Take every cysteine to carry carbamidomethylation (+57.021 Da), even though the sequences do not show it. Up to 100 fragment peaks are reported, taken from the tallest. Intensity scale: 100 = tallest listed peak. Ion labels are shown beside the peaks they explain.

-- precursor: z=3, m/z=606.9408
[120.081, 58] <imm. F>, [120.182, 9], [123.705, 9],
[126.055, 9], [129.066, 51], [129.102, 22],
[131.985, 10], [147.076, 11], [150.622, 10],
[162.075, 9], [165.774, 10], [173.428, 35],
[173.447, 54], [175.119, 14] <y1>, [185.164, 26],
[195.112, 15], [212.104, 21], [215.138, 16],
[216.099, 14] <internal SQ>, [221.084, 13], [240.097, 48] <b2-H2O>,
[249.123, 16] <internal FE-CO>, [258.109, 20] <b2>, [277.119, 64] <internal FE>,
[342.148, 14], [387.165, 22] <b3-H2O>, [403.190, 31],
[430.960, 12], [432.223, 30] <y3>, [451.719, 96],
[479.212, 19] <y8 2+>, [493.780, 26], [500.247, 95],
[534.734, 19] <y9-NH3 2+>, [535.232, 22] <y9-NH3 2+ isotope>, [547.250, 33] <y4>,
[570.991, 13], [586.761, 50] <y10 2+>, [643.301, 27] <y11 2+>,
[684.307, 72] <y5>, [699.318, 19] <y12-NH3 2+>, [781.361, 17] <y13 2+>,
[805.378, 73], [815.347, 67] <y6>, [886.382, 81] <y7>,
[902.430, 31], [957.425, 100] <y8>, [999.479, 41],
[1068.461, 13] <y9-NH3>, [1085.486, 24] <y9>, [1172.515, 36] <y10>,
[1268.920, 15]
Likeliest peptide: EQFELSQAAMHDQER
Reliability: firm
Modified residues: none | Formula: C75H115N23O28S | Precursor error: +0.2 ppm | Intensity explained: 53% | Bonds covered: 11 of 14 | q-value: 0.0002 | From protein: Tubulin polyglutamylase TTLL13 (Ttll13, A4Q9F6) | Protein positions: 453-467

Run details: This one is from Mus musculus. Sample conditions: material: testis lysate; treatment: SLX/SLXL1 antibody immunoprecipitation. Proteolytic enzyme: trypsin. Fragmentation was done with HCD.